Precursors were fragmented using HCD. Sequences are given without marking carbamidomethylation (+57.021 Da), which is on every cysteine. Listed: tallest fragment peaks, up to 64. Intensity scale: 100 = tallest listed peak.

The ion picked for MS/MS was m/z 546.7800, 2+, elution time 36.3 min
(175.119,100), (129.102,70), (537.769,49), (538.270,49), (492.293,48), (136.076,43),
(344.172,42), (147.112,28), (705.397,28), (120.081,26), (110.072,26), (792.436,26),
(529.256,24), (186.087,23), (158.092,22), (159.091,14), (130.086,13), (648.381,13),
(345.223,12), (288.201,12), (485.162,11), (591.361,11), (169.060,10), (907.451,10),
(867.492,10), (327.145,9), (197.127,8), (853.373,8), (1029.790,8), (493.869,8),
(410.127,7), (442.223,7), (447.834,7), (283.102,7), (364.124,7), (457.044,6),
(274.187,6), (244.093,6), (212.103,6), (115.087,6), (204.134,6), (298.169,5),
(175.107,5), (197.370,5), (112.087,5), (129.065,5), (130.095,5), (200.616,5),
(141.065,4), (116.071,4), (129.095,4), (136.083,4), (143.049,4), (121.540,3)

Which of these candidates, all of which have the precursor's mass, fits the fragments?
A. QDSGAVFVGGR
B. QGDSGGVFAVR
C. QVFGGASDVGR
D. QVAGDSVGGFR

B, namely QGDSGGVFAVR. The b and y ions that match come to 3 for A, 10 for B, 1 for C and 1 for D.

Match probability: 0.90
Peak labels: [(112.087, "Imm-R-NH3"), (120.081, "Imm-F"), (158.092, "a2"), (169.060, "b2-NH3"), (175.119, "y1"), (186.087, "b2"), (274.187, "y2"), (283.102, "b3-H2O"), (345.223, "y3"), (485.162, "b6-NH3"), (492.293, "y4"), (537.769, "prec-H2O^2"), (538.270, "prec-H2O^2 13C"), (591.361, "y5"), (648.381, "y6"), (705.397, "y7"), (792.436, "y8"), (907.451, "y9")]